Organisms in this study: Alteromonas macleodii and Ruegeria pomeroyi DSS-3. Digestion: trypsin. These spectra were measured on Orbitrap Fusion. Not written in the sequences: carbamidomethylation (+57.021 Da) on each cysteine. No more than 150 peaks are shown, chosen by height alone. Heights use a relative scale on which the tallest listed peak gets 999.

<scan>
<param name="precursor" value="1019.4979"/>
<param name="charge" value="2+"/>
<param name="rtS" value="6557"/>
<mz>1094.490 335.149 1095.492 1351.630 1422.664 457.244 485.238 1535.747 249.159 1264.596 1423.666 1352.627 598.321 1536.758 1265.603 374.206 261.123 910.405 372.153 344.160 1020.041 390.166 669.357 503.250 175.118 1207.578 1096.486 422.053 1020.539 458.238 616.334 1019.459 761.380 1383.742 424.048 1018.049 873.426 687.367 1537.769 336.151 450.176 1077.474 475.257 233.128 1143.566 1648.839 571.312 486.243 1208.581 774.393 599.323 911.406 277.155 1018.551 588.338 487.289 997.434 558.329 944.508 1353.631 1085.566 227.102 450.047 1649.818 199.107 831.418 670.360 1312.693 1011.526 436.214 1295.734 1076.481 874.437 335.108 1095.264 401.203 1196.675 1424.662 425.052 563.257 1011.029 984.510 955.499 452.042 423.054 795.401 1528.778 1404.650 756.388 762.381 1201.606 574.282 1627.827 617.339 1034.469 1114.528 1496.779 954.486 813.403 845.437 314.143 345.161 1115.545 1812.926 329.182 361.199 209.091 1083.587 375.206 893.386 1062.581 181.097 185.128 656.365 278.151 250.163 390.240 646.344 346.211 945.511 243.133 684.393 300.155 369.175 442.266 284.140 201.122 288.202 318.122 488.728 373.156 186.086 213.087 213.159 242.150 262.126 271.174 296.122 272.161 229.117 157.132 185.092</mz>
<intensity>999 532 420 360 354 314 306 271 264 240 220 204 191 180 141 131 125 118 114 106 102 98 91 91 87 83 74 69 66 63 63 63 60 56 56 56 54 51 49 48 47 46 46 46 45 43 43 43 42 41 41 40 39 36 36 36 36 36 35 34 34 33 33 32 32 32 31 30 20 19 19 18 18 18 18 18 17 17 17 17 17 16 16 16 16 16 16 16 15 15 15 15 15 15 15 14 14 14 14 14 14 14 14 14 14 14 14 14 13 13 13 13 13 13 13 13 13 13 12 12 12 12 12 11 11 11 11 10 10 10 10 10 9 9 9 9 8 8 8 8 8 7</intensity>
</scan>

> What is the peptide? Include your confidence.
EPYILASGLPSPSYIDCR [firm]

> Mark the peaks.
1094.490 (y9) | 335.149 (y2) | 1095.492 (y9 isotope) | 1351.630 (y12) | 1422.664 (y13) | 485.238 (b4-H2O) | 1535.747 (y14) | 249.159 (internal YI-CO) | 1264.596 (y11) | 1423.666 (y13 isotope) | 1352.627 (y12 isotope) | 598.321 (b5-H2O) | 1536.758 (y14 isotope) | 1265.603 (y11 isotope) | 374.206 (internal PYI) | 261.123 (internal PY) | 910.405 (y7) | 372.153 (b3-H2O) | 390.166 (b3) | 669.357 (b6-H2O) | 503.250 (b4) | 175.118 (y1) | 1207.578 (y10) | 1096.486 (y9 2nd isotope) | 616.334 (b5) | 687.367 (b6) | 1537.769 (y14 2nd isotope) | 336.151 (y2 isotope) | 450.176 (y3) | 1077.474 (y9-NH3) | 475.257 (a4) | 233.128 (internal PY-CO) | 1648.839 (y15) | 486.243 (b4-H2O isotope) | 1208.581 (y10 isotope) | 774.393 (b7) | 599.323 (b5-H2O isotope) | 911.406 (y7 isotope) | 277.155 (internal YI) | 588.338 (a5) | 487.289 (internal PYIL) | 997.434 (y8) | 558.329 (internal PYILA) | 944.508 (b9) | 1353.631 (y12 2nd isotope) | 227.102 (b2) | 199.107 (a2) | 831.418 (b8) | 670.360 (b6-H2O isotope) | 1076.481 (y9-H2O) | 1424.662 (y13 2nd isotope) | 563.257 (y4) | 1404.650 (y13-H2O) | 756.388 (b7-H2O) | 617.339 (b5 isotope) | 813.403 (b8-H2O) | 329.182 (internal LASG) | 209.091 (b2-H2O) | 375.206 (internal PYI isotope) | 893.386 (y7-NH3) | 185.128 (internal LA) | 250.163 (internal YI-CO isotope) | 390.240 (internal YIL) | 945.511 (b9 isotope) | 369.175 (internal PSPS) | 201.122 (internal ID-CO) | 318.122 (y2-NH3) | 373.156 (b3-H2O isotope) | 262.126 (internal PY isotope) | 272.161 (internal LAS) | 229.117 (internal ID) | 157.132 (internal LA-CO) | 185.092 (internal PS)

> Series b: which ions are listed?
b2, b3, b4, b5, b6, b7, b8 and b9.